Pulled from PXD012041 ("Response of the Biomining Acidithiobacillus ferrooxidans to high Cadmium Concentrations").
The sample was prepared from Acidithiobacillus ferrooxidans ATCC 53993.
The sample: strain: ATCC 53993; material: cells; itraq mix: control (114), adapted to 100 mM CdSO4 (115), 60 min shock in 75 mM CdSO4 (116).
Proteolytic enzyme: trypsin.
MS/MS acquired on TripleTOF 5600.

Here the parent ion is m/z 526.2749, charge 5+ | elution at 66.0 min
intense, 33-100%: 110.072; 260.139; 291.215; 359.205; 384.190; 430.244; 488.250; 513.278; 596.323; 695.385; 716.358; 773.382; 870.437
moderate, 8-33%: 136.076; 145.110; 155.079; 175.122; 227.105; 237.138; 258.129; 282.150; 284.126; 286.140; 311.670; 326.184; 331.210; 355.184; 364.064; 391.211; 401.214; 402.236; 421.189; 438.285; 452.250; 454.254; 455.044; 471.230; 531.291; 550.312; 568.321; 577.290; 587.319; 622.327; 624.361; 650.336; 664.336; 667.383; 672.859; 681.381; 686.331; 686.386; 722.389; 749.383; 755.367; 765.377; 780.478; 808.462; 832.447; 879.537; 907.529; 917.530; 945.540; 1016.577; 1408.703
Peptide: (itraq4)-DVAM(ox)HVAAARPEVIHPGEVSPER
Match probability: 99%
Modified residues: an iTRAQ 4-plex tag on the N-terminus and oxidation on M4; Precursor error: -1.0 ppm; Share of listed intensity explained: 53%; From protein: Elongation factor Ts (tsf, B5EQP9); Location: 175-197; Observed mass: 2626.338 Da; Residues the ladder does not order: H5-E12, V13-H15, P21-E22
Peak assignments:
* 110.072 = immonium H
* 773.382 = y7+
* 430.244 = b3+
* 513.278 = b4-CH4SO+
* 260.139 = b1+
* 359.205 = b2+
* 870.437 = y8+
* 716.358 = y6+
* 384.190 = y3-NH3+
* 488.250 = y4+
* 587.319 = y5+
* 284.126 = int PGE
* 331.210 = a2+
* 577.290 = b4+
* 175.122 = y1+
* 227.105 = int PE
* 401.214 = y3+
* 755.367 = y7-H2O+
* 471.230 = y4-NH3+
* 145.110 = cleaved tag
* 1408.703 = b12+
* 421.189 = int HPGE
* 286.140 = int GEV
* 237.138 = int HV